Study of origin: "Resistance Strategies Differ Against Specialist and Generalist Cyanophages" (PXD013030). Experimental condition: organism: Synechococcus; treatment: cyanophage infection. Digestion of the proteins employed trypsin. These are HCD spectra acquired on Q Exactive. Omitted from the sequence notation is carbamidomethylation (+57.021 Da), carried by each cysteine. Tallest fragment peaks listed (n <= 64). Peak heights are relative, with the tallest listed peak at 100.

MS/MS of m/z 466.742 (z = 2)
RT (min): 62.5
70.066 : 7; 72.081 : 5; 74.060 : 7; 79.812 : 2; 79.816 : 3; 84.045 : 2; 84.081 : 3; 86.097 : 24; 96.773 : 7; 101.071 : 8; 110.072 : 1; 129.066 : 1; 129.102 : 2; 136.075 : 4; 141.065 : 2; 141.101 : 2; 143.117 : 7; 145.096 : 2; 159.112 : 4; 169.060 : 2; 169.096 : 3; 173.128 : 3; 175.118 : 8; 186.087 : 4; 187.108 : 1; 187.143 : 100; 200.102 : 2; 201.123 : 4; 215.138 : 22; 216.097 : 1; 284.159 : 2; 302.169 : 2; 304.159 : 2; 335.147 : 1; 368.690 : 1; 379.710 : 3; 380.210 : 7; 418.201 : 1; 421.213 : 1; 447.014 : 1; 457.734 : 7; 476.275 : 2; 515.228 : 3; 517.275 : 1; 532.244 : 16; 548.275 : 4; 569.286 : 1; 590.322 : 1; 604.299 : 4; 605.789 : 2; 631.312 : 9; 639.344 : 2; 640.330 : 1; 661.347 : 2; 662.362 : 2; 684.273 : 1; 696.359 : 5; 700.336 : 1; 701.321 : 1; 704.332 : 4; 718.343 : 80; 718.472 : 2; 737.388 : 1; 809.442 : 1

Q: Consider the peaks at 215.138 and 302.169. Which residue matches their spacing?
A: Measured gap 87.031 versus residue mass 87.032: a match to serine (S).

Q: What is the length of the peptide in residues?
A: Residue count: 8.

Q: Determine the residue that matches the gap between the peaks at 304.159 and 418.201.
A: The peaks are 114.042 apart, matching asparagine (N) with residue mass 114.043.

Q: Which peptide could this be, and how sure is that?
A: TLSVNNER (very high, 99%)

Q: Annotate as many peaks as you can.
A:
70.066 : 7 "n/a"; 72.081 : 5 "immonium V"; 74.060 : 7 "a1"; 79.812 : 2 "n/a"; 79.816 : 3 "n/a"; 84.045 : 2 "immonium E-H2O"; 84.081 : 3 "n/a"; 86.097 : 24 "immonium L/I"; 96.773 : 7 "n/a"; 101.071 : 8 "n/a"; 110.072 : 1 "n/a"; 129.066 : 1 "n/a"; 129.102 : 2 "n/a"; 136.075 : 4 "n/a"; 141.065 : 2 "n/a"; 141.101 : 2 "n/a"; 143.117 : 7 "n/a"; 145.096 : 2 "n/a"; 159.112 : 4 "internal SV-CO"; 169.060 : 2 "n/a"; 169.096 : 3 "internal SV-H2O"; 173.128 : 3 "internal LS-CO"; 175.118 : 8 "y1"; 186.087 : 4 "n/a"; 187.108 : 1 "internal SV"; 187.143 : 100 "a2"; 200.102 : 2 "n/a"; 201.123 : 4 "internal LS"; 215.138 : 22 "b2"; 216.097 : 1 "n/a"; 284.159 : 2 "b3-H2O"; 302.169 : 2 "b3"; 304.159 : 2 "y2"; 335.147 : 1 "n/a"; 368.690 : 1 "n/a"; 379.710 : 3 "n/a"; 380.210 : 7 "n/a"; 418.201 : 1 "y3"; 421.213 : 1 "n/a"; 447.014 : 1 "n/a"; 457.734 : 7 "precursor-H2O^2"; 476.275 : 2 "n/a"; 515.228 : 3 "n/a"; 517.275 : 1 "n/a"; 532.244 : 16 "y4"; 548.275 : 4 "n/a"; 569.286 : 1 "n/a"; 590.322 : 1 "n/a"; 604.299 : 4 "n/a"; 605.789 : 2 "n/a"; 631.312 : 9 "y5"; 639.344 : 2 "n/a"; 640.330 : 1 "n/a"; 661.347 : 2 "n/a"; 662.362 : 2 "n/a"; 684.273 : 1 "n/a"; 696.359 : 5 "n/a"; 700.336 : 1 "y6-H2O"; 701.321 : 1 "y6-NH3"; 704.332 : 4 "n/a"; 718.343 : 80 "y6"; 718.472 : 2 "n/a"; 737.388 : 1 "n/a"; 809.442 : 1 "n/a"

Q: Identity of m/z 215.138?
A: That peak, m/z 215.138, is b2: the first 2 residues (TL), charge 1+.